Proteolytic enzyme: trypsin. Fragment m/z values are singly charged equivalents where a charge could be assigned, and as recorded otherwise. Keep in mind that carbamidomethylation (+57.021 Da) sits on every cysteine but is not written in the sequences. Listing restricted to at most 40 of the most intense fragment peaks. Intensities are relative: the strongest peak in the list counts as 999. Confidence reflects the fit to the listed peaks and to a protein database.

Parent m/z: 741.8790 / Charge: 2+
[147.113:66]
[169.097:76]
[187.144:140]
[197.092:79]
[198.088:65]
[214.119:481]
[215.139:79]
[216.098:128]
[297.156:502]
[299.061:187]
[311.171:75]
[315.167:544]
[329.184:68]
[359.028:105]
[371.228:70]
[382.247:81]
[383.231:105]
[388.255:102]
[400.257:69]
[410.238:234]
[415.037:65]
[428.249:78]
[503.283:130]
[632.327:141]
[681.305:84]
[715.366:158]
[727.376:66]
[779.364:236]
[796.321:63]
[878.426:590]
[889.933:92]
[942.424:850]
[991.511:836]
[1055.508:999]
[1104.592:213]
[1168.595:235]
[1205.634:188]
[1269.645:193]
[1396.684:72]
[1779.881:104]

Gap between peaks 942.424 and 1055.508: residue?
The peaks are 113.084 apart, matching leucine or isoleucine (L/I) with residue mass 113.084.

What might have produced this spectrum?
VNTIIYM(ox)EDQLK, probability 0.99

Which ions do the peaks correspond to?
147.113	y(1)
187.144	TI-CO internal
197.092	b(2)-NH3
198.088	NT-H2O internal
214.119	b(2)
215.139	TI internal
216.098	NT internal
297.156	b(3)-H2O
311.171	NTI-H2O internal
315.167	b(3)
329.184	NTI internal
371.228	y(3)-NH3
388.255	y(3)
400.257	a(4)
410.238	b(4)-H2O
428.249	b(4)
503.283	y(4)
632.327	y(5)
715.366	y(6)-CH4SO
779.364	y(6)
878.426	y(7)-CH4SO
942.424	y(7)
991.511	y(8)-CH4SO
1055.508	y(8)
1104.592	y(9)-CH4SO
1168.595	y(9)
1269.645	y(10)